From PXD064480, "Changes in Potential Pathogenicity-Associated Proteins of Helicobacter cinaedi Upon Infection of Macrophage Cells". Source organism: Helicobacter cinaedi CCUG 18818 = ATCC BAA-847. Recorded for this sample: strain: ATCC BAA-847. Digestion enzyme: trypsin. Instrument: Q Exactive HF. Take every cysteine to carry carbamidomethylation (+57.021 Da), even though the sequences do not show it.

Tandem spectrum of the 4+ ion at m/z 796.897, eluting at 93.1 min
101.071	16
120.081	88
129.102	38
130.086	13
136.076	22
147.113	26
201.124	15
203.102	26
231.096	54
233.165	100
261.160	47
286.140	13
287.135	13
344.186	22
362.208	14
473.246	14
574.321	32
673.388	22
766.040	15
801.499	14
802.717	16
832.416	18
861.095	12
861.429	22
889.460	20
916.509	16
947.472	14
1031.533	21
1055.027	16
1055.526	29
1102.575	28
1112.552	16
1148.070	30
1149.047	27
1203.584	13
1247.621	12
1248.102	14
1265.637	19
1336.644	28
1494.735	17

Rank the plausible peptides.
LFTELSAQADSQGDKVSAAYADDKVGELQK (confident)

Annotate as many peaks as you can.
imm Q 101.071
imm F 120.081
y1-H2O+ 129.102
y1-NH3+ 130.086
imm Y 136.076
y1+ 147.113
LS internal 201.124
TE-CO internal 203.102
TE internal 231.096
a2+ 233.165
b2+ 261.160
VGE internal 286.140
SAQ internal 287.135
b3+ 362.208
b4-H2O+ 473.246
y5+ 574.321
y6+ 673.388
y25+++ 861.095
y25+++ isotope 861.429
y8+ 916.509
y18++ 947.472
y9+ 1031.533
y20++ 1055.027
y20++ isotope 1055.526
y10+ 1102.575
y21++ 1112.552
y22++ 1148.070
y23-NH3++ 1203.584
y24++ 1247.621
y11+ 1265.637
y14+ 1494.735